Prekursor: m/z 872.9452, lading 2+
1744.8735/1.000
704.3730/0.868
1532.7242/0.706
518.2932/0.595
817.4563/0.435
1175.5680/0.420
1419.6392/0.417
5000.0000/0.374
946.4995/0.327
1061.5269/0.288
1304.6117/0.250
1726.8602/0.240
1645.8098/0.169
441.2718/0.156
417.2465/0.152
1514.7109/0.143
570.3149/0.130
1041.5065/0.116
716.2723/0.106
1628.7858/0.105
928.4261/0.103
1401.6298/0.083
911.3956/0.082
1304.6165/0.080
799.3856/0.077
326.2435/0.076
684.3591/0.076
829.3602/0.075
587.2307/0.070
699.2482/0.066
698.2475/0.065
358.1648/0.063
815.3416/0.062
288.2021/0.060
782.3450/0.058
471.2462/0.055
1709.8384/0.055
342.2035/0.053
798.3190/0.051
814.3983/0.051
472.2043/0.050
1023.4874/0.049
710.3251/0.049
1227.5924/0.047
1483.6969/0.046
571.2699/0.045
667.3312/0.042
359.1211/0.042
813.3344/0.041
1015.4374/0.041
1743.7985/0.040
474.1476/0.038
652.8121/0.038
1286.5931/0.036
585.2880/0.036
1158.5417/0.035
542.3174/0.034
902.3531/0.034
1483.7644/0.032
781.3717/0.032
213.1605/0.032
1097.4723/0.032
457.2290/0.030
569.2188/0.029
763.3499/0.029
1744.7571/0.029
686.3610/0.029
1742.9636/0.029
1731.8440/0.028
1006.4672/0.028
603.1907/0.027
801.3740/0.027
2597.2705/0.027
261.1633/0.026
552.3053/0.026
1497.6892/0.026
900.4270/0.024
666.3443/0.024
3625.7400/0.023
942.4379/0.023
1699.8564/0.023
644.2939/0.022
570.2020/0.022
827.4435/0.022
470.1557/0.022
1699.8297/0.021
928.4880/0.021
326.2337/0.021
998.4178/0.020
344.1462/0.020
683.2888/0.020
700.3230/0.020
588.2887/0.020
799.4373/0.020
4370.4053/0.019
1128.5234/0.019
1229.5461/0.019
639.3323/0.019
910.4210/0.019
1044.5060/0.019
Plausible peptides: {"VLLDENDELWTELR": "moderate", "VILDENDELWTELR": "very weak"}
I/L variants: identical fragment masses.
Interpreted peaks, assuming the first:
- 288.2021: y_2
- 417.2465: y_3
- 518.2932: y_4
- 704.3730: y_5
- 817.4563: y_6
- 946.4995: y_7
- 1061.5269: y_8
- 1175.5680: y_9
- 588.2887: y_9^2+
- 1304.6117: y_10
- 652.8121: y_10^2+
- 1419.6392: y_11
- 710.3251: y_11^2+
- 1532.7242: y_12
- 1645.8098: y_13
- 213.1605: b_2
- 326.2435: b_3
- 441.2718: b_4
- 570.3149: b_5
- 684.3591: b_6
- 799.3856: b_7
- 928.4261: b_8
- 1041.5065: b_9
- 1227.5924: b_10
- 686.3610: y_5-H2O
- 928.4880: y_7-H2O
- 1044.5060: y_8-NH3
- 1158.5417: y_9-NH3
- 1286.5931: y_10-H2O
- 644.2939: y_10-NH3^2+
- 1401.6298: y_11-H2O
- 1514.7109: y_12-H2O
- 1628.7858: y_13-NH3
- 814.3983: y_13-H2O^2+
- 552.3053: b_5-H2O
- 666.3443: b_6-H2O
- 667.3312: b_6-NH3
- 781.3717: b_7-H2O
- 910.4210: b_8-H2O
- 911.3956: b_8-NH3
- 542.3174: a_5
- 900.4270: a_8
- 1744.8735: precursor
- 342.2035: internal LLD
- 359.1211: internal DEN
- 471.2462: internal LLDE
- 472.2043: internal LDEN
- 474.1476: internal DEND

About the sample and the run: Species sampled: Adineta vaga. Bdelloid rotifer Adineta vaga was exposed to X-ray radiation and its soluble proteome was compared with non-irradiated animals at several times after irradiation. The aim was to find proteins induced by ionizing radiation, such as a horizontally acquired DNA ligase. Digestion enzyme: trypsin. Measurements were performed with timsTOF Pro as the instrument.